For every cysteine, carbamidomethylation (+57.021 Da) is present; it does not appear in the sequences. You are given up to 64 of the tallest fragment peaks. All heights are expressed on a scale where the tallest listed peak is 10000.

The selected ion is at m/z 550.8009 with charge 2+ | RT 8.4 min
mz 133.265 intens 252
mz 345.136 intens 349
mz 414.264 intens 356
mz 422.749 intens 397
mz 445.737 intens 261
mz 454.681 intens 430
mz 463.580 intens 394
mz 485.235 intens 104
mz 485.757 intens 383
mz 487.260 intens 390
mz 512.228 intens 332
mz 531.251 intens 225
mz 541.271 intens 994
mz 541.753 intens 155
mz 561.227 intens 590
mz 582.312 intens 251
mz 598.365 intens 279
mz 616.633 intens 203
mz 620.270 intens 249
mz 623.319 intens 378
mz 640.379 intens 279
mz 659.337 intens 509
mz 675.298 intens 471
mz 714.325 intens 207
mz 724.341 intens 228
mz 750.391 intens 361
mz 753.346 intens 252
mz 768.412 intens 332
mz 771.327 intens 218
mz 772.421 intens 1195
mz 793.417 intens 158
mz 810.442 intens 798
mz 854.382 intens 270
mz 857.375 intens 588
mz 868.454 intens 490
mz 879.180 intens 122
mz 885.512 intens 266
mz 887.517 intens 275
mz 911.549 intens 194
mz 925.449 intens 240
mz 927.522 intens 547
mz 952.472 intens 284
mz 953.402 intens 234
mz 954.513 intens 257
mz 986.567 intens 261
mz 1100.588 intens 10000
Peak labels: 659.337: y_6; 772.421: y_7 +I; 885.512: y_8 +L; 986.567: y_9 +T; 598.365: b_5; 810.442: b_7 +PD; 954.513: b_9 +GS; 485.235: y_5-H2O; 793.417: b_7-NH3
Possible peptides: {"NTLIRPDGSK": "90%"}
Modifications: none | Calculated monoisotopic mass: 1099.5986 Da | Explained intensity: 15% | Backbone bonds with an ion: 7 of 9 | Protein's organism: Periconia digitata | Cleavage: one end was not made by the enzyme

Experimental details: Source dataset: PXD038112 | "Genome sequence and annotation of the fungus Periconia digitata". Biological source: Periconia digitata. The protease here was trypsin. Instrument = timsTOF Pro.